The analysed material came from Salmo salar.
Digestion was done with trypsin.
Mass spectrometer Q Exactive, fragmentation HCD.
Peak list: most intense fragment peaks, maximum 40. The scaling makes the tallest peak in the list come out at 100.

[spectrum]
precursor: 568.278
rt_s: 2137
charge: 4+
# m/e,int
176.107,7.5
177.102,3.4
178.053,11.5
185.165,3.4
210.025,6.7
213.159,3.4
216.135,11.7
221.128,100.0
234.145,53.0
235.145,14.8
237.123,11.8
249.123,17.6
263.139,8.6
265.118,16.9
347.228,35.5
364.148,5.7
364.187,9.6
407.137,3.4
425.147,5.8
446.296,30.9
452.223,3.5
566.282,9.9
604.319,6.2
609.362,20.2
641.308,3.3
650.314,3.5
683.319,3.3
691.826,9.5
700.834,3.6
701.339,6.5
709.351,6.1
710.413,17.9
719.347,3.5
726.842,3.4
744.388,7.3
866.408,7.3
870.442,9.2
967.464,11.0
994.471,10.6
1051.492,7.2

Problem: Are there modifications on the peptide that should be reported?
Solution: Yes, specifically carbamidomethylation on C13.

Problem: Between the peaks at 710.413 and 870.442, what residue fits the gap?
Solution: The residue matching the gap of 160.029 is cysteine (C) with carbamidomethylation, residue mass 160.031.

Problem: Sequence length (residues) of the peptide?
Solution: Residues: 19.

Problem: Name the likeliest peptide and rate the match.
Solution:
1. TFDGKRFDFQGTC[Carbamidomethyl]TYVLSK (99%)

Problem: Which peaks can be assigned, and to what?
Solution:
- internal-VL-CO, 185.17
- internal-VL, 213.16
- y2-H2O, 216.14
- a2, 221.13
- y2, 234.15
- internal-YV-CO, 235.15
- internal-TY-CO, 237.12
- b2, 249.12
- internal-YV, 263.14
- internal-TY, 265.12
- y3, 347.23
- b3, 364.15
- internal-TYV, 364.19
- internal-C[Carbamidomethyl]TY-H2O, 407.14
- internal-C[Carbamidomethyl]TY, 425.15
- y4, 446.30
- y5, 609.36
- b11-H2O++, 641.31
- b11++, 650.31
- b12-H2O++, 691.83
- b12++, 700.83
- y6, 710.41
- y7, 870.44
- b8, 967.46

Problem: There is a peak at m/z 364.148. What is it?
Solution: m/z: 364.148 | Ion: b3 | Description: the first 3 residues (TFD), charge 1+